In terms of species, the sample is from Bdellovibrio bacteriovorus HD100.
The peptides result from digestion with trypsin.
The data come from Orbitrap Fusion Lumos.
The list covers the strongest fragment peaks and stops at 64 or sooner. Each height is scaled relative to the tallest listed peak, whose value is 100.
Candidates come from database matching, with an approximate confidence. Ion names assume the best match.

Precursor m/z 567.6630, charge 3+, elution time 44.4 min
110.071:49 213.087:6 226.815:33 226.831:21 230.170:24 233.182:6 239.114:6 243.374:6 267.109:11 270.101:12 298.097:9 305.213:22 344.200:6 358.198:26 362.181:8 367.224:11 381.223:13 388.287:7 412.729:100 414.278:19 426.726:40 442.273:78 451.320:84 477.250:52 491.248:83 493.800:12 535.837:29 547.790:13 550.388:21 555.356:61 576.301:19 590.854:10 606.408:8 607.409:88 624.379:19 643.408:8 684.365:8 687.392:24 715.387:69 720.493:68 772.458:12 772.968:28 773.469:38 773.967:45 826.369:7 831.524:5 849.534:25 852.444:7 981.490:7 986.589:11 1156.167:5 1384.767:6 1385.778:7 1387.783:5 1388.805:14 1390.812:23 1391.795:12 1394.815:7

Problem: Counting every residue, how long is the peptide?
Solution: Its length is 9 residues.

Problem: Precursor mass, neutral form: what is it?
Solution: (m/z − 1.00728) × 3 = 1699.967 Da.

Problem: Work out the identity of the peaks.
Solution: 110.071 (imm. H); 239.114 (HE-28 internal); 267.109 (HE internal); 270.101 (C[+57.0215]H-28 internal); 298.097 (C[+57.0215]H internal); 305.213 (cleaved tag); 358.198 (b3^2); 414.278 (a1); 426.726 (b4^2); 442.273 (b1); 451.320 (y1); 491.248 (b5^2); 493.800 (y6^2); 547.790 (b6^2); 550.388 (y2); 555.356 (b2); 576.301 (b7^2); 607.409 (y3); 687.392 (a3); 715.387 (b3); 720.493 (y4); 831.524 (y5-18); 849.534 (y5); 852.444 (b4); 981.490 (b5); 986.589 (y6)

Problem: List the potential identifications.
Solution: [+304.2071]-HIC[+57.0215]HELGVK[+304.2071]
Confidence: 0.99

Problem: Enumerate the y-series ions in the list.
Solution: y1, y2, y3, y4, y5 and y6.